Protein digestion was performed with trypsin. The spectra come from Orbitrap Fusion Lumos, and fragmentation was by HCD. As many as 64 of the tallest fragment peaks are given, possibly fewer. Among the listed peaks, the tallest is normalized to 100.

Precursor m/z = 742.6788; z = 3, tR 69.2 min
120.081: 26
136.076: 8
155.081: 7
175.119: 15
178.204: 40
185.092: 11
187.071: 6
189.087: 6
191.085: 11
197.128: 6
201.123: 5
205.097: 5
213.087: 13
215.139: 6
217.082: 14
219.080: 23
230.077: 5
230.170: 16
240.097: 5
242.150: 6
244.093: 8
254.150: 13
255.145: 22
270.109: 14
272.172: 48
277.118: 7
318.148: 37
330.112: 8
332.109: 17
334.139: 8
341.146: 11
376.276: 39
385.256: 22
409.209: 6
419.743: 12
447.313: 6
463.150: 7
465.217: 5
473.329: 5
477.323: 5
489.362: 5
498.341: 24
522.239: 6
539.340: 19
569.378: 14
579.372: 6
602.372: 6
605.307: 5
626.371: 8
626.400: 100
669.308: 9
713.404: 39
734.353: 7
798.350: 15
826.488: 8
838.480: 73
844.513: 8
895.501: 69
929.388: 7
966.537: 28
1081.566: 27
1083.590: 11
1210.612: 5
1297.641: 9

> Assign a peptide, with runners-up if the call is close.
M(ox)AVFGFEMSEDAGPDGALLPR (prob. 0.99)

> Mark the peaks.
120.081 imm. F; 155.081 b2-CH4SO; 175.119 y1; 185.092 int. PD-CO; 187.071 int. DA; 189.087 int. SE-CO; 191.085 a2; 205.097 int. FG; 213.087 int. PD; 217.082 int. SE; 219.080 b2; 242.150 int. GAL; 244.093 int. DAG; 254.150 b3-CH4SO; 255.145 y2-NH3; 270.109 int. GPD; 272.172 y2; 277.118 int. FE; 318.148 b3; 332.109 int. SED; 334.139 int. GFE; 341.146 int. DAGP; 385.256 y3; 419.743 y8(2+); 463.150 int. MSED; 465.217 b4; 498.341 y4; 522.239 b5; 569.378 y5; 605.307 b6-CH4SO; 626.400 y6; 669.308 b6; 734.353 b7-CH4SO; 798.350 b7; 838.480 y8; 895.501 y9; 929.388 b8; 966.537 y10; 1081.566 y11; 1210.612 y12; 1297.641 y13

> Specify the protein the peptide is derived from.
Major vault protein (Mvp, Q9EQK5), residues 601 to 621.

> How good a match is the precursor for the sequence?
We calculate m/z 742.6784, so the error is +0.6 ppm.

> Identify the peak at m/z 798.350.
m/z 798.350 is due to b7, that is, the first 7 residues (MAVFGFE), charge 1+.

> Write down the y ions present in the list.
y1, y2, y3, y4, y5, y6, y8, y9, y10, y11, y12 and y13.